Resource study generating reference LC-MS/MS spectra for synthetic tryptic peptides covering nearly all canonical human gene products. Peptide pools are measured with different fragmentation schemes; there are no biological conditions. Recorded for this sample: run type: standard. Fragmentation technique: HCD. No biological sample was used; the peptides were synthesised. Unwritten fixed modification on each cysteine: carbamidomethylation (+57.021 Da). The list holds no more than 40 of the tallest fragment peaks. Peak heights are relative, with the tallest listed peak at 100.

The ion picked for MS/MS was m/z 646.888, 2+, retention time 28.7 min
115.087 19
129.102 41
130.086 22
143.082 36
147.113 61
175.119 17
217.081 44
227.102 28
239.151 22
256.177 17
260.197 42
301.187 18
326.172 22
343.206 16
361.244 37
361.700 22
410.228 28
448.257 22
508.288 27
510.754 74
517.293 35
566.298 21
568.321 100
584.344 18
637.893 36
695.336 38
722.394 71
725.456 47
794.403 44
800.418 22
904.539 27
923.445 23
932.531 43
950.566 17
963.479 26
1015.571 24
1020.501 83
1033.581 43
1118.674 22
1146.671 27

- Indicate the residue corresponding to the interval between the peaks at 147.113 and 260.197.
  With a residue mass of 113.084, leucine or isoleucine (L/I) matches the gap of 113.084.

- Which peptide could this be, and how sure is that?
  VRSPGAPGPLTLK (prob. 0.99)

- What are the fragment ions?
  568.321 is b6, 722.394 is b8, 147.113 is y1, 725.456 is y7, 932.531 is b10, 1033.581 is b11, 260.197 is y2, 129.102 is y1-H2O, 361.244 is y3, 517.293 is b11(2+), 410.228 is b9(2+), 508.288 is b11-H2O(2+), 904.539 is a10, 1146.671 is b12, 1015.571 is b11-H2O, 130.086 is y1-NH3, 361.700 is b8(2+), 1118.674 is a12, 239.151 is b2-NH3, 256.177 is b2, 950.566 is y10, 343.206 is b3

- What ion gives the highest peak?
  For m/z 568.321, the assignment is b6: the first 6 residues (VRSPGA), charge 1+.

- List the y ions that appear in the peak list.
  y1, y2, y3, y7 and y10.

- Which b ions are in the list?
  b2, b3, b6, b8, b9, b10, b11 and b12.